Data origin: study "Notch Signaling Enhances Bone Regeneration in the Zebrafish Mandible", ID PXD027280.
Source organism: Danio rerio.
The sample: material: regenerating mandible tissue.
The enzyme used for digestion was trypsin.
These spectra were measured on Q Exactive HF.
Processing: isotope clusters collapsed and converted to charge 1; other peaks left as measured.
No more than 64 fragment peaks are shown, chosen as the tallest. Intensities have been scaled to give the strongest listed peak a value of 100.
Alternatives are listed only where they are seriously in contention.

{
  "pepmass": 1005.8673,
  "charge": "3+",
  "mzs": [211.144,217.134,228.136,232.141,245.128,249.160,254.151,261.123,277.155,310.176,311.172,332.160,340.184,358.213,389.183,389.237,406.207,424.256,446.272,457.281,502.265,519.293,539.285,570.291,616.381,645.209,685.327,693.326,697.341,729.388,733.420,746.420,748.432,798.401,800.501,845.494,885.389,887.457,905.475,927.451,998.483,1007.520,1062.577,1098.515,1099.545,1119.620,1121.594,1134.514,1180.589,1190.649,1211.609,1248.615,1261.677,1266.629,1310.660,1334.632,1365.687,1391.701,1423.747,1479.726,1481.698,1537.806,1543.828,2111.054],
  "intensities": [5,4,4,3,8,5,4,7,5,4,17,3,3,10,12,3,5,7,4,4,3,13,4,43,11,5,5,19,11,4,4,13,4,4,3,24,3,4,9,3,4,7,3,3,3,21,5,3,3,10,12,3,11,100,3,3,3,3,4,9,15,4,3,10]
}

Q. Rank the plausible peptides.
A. VLPFIYGDPPPNLLNVPIEELDPYYK (99%)

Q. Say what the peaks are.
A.
y(2): 310.18
int(NVP): 311.17
int(PIE): 340.18
int(LPF): 358.21
int(PPPN): 406.21
int(LNVP): 424.26
b(4): 457.28
int(PPPNL): 519.29
y(4): 570.29
y(5): 685.33
int(PFIYGD): 693.33
int(PIEELD): 697.34
b(6): 733.42
y(6): 798.40
b(8)-18: 887.46
b(8): 905.48
y(7): 927.45
y(17)^2+: 1007.52
y(10)-18: 1248.62
y(10): 1266.63
b(12): 1310.66
y(11): 1365.69
b(13): 1423.75
y(12): 1479.73

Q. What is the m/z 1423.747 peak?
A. Peak m/z 1423.747 -> b(13): the first 13 residues (VLPFIYGDPPPNL), charge 1+.

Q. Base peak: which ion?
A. The annotation at m/z 1266.629 is y(10), which stands for the last 10 residues (PIEELDPYYK), charge 1+.

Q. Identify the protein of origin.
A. Sodium channel protein type 4 subunit alpha B (scn4ab, Q20JQ7), residues 62 to 87.